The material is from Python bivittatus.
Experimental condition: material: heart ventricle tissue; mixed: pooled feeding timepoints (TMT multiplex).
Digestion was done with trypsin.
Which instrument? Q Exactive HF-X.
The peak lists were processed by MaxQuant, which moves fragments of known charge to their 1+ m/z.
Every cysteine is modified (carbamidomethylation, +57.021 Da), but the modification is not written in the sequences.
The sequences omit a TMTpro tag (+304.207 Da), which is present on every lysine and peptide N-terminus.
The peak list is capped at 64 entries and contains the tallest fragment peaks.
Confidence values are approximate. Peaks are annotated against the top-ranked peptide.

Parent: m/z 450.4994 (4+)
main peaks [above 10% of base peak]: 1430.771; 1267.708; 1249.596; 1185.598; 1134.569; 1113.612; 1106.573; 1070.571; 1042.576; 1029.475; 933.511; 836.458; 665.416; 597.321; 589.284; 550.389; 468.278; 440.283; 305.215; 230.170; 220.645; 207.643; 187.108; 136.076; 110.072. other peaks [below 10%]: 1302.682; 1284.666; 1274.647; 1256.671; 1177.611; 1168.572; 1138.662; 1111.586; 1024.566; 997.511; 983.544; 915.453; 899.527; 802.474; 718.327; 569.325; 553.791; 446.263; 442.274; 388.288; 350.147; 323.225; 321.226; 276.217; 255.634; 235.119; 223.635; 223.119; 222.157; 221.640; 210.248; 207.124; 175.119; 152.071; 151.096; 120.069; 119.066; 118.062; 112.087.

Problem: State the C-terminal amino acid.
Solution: Lysine, symbol K.

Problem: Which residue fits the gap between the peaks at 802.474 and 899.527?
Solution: A residue mass of 97.053, that of proline (P), matches the observed gap of 97.053.

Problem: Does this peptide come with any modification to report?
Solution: Yes. The peptide carries the following: oxidation on M3.

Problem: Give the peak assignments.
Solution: y2 +VK at 550.389 | y3 +D at 665.416 | y4 +H at 802.474 | y5 +P at 899.527 | b1 +Y at 468.278 | b2 +E at 597.321 | b5 +M[+15.9949]RP at 997.511 | b6 +H at 1134.569 | b7 +D at 1249.596 | y7-CH4SO at 1138.662 | y8-CH4SO at 1267.708 | b4-CH4SO at 836.458 | b5-CH4SO at 933.511 | b6-CH4SO at 1070.571 | b7-CH4SO at 1185.598 | b8-CH4SO at 1284.666 | a1 at 440.283 | a2 at 569.325 | a6 at 1106.573 | internal PHD at 350.147 | imm H at 110.072 | imm R-NH3 at 112.087 | imm Y at 136.076 | cleaved tag at 305.215

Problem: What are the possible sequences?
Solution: YEM[+15.9949]RPHDVK (very high)